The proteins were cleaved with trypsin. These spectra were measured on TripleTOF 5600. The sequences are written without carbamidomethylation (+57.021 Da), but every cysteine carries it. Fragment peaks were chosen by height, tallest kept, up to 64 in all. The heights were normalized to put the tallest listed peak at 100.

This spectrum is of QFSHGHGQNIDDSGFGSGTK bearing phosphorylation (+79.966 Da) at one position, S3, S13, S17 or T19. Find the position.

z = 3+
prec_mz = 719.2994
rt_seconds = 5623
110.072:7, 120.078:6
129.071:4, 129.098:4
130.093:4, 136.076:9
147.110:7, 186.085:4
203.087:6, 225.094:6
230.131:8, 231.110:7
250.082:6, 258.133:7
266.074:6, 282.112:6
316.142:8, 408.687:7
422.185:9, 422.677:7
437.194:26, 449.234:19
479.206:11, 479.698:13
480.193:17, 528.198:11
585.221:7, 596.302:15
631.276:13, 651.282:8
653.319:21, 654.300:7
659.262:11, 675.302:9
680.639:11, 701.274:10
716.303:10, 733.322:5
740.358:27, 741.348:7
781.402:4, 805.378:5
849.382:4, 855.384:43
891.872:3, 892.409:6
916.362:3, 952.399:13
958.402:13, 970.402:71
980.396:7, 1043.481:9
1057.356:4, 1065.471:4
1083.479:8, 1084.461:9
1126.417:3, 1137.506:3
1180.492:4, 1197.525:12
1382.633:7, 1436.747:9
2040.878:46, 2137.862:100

S3 fits y8 at 740.358, y9 at 855.384 and y10 at 970.402; the alternative, S13, fails to. The assignment to S3 agrees with y8 at 740.358, y9 at 855.384 and y10 at 970.402, while the assignment to S17 does not. Supporting ion data: y8 at 740.358, y9 at 855.384 and y10 at 970.402. Fit: S3, not T19. The modification resides on S3; written in full, QFS(ph)HGHGQNIDDSGFGSGTK.

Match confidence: 0.99
What each peak is: imm H at 110.072; imm F at 120.078; y1 at 147.110; y5 at 449.234; b9-H2O²⁺ at 528.198; b10-NH3²⁺ at 585.221; y6 at 596.302; y7 at 653.319; y13-H2O²⁺ at 654.300; b7-H3PO4 at 733.322; y8 at 740.358; y9 at 855.384; y18-H3PO4²⁺ at 891.872; y10-H2O at 952.399; y10 at 970.402; y11-H2O at 1065.471; y11 at 1083.479; y12-NH3 at 1180.492; y12 at 1197.525; y14 at 1382.633